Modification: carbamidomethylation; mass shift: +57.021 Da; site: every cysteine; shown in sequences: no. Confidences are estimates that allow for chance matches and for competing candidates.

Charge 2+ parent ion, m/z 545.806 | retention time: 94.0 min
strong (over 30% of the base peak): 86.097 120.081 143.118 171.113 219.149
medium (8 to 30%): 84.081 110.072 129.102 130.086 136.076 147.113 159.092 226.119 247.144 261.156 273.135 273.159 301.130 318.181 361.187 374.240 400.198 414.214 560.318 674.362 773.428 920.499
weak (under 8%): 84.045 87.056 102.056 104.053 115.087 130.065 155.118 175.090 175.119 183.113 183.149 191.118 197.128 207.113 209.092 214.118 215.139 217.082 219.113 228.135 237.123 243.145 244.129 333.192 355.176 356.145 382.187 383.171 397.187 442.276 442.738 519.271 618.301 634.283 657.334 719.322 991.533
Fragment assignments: imm. F 120.081; a2 143.118; imm. L/I 86.097; b2 171.113; internal FV-CO 219.149; y5 674.362; y2 261.156; y1-H2O 129.102; y3 374.240; internal FVN 361.187; b3 318.181; internal NW 301.130; y6 773.428; internal FV 247.144; y7 920.499; imm. K-NH3 84.081; y1 147.113; y4 560.318; imm. W 159.092; internal VNW 400.198; internal NWI 414.214; internal NW-CO 273.135; y1-NH3 130.086; internal AF-CO 191.118; internal AF 219.113; y8 991.533; y5-NH3 657.334; y2-NH3 244.129; internal VN 214.118; y2-H2O 243.145; internal IN 228.135; imm. N 87.056
Match: VAFVNWINK, probability 99%
Theoretical neutral mass: 1089.5971 Da
Bonds covered: 8 of 8
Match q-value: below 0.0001

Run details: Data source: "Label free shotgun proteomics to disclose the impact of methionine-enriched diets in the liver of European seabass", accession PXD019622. The specimen is from Dicentrarchus labrax. Digestion enzyme: trypsin. Instrument used: Q Exactive.